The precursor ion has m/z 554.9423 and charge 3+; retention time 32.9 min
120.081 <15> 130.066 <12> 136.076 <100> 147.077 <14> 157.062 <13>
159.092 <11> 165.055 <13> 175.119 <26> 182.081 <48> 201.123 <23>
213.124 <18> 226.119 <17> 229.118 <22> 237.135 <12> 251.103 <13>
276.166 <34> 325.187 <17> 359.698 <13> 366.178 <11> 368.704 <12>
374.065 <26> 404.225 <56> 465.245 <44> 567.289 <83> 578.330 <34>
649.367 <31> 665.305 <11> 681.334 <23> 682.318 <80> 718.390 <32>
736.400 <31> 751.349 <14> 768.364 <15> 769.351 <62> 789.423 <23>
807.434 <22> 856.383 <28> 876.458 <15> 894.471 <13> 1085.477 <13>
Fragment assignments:
ion	m/z
y1+	175.119
y2+	276.166
y3+	404.225
y4+	567.289
y5+	682.318
y6+	769.351
y7+	856.383
y10+	1085.477
b2+	229.118
b4+	465.245
b5+	578.330
b6+	649.367
b6++	325.187
b7+	736.400
b7++	368.704
b8+	807.434
b9+	894.471
b7-H2O+	718.390
b7-H2O++	359.698
b8-H2O+	789.423
b9-H2O+	876.458
a2+	201.123
int(VH)	237.135
int(EVH)	366.178
imm Y	136.076
Plausible peptides:
- VEVHIASASSN[Deamidated]YQTR (very likely, 95%)
Modifications: deamidation on N11
Formula: C70H111N21O26
Calculated mass: 1661.8009 Da
Bond coverage: 12 of 14
Neutral mass: 1661.805 Da
Order not shown by the fragments: V1-E2, V3-H4

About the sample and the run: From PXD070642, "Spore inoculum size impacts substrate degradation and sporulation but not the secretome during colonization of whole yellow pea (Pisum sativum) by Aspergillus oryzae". The study covers Lathyrus oleraceus and Aspergillus oryzae RIB40. Sample details: material: aqueous extract of colonized pea; time: 7 days; medium: whole yellow pea (solid-state fermentation). Enzyme used for proteolysis: trypsin. The instrument used was Orbitrap Exploris 480.